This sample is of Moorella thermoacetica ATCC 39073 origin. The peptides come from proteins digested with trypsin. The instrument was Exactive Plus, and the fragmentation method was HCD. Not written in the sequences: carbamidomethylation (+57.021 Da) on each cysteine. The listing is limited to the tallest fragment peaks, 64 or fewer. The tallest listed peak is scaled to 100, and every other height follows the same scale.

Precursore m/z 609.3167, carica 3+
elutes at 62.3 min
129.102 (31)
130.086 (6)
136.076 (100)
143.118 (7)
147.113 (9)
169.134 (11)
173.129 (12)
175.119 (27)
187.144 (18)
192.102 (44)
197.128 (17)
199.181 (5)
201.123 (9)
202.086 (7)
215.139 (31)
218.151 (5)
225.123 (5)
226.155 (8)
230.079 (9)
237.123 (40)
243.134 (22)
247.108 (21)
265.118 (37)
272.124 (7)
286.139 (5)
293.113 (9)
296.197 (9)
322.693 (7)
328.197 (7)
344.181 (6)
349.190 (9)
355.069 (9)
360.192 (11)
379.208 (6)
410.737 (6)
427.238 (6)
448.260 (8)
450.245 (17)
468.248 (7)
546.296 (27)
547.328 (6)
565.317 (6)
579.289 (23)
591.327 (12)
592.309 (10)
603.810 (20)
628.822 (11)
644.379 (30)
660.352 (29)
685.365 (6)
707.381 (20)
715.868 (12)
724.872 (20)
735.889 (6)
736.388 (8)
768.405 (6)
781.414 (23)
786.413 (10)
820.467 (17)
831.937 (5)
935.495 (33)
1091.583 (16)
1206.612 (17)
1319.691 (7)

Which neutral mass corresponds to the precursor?
1824.928 Da, calculated as (m/z − 1.00728) × 3.

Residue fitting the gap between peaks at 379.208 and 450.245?
Subtraction gives 71.037, which matches the residue mass of alanine (A) (71.037).

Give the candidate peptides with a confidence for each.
{"YTLELDGVDLKEAGFR": "99%"}

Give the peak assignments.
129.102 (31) ?
130.086 (6) ?
136.076 (100) immonium Y
143.118 (7) ?
147.113 (9) ?
169.134 (11) ?
173.129 (12) ?
175.119 (27) y1
187.144 (18) int(TL-CO)
192.102 (44) ?
197.128 (17) int(TL-H2O)
199.181 (5) ?
201.123 (9) ?
202.086 (7) ?
215.139 (31) int(TL)
218.151 (5) ?
225.123 (5) int(LE-H2O)
226.155 (8) ?
230.079 (9) ?
237.123 (40) a2
243.134 (22) int(LE)
247.108 (21) b2-H2O
265.118 (37) b2
272.124 (7) int(DGV)
286.139 (5) int(LDG)
293.113 (9) ?
296.197 (9) ?
322.693 (7) ?
328.197 (7) ?
344.181 (6) int(TLE)
349.190 (9) ?
355.069 (9) ?
360.192 (11) b3-H2O
379.208 (6) y3
410.737 (6) y7²⁺
427.238 (6) ?
448.260 (8) ?
450.245 (17) y4
468.248 (7) y8²⁺
546.296 (27) y10²⁺
547.328 (6) ?
565.317 (6) ?
579.289 (23) y5
591.327 (12) ?
592.309 (10) ?
603.810 (20) y11²⁺
628.822 (11) ?
644.379 (30) ?
660.352 (29) y12²⁺
685.365 (6) ?
707.381 (20) y6
715.868 (12) ?
724.872 (20) y13²⁺
735.889 (6) ?
736.388 (8) ?
768.405 (6) ?
781.414 (23) y14²⁺
786.413 (10) ?
820.467 (17) y7
831.937 (5) y15²⁺
935.495 (33) y8
1091.583 (16) y10
1206.612 (17) y11
1319.691 (7) y12

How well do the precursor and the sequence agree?
The calculated m/z is 609.3159, so the error is +1.4 ppm.

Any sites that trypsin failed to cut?
1 altogether: after K11.

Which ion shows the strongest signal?
For m/z 136.076, the assignment is immonium Y: the immonium ion of tyrosine.

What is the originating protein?
Histidinol dehydrogenase (hisD, Q2RGV8), residues 46 to 61; number of other genes with the same peptide: 1.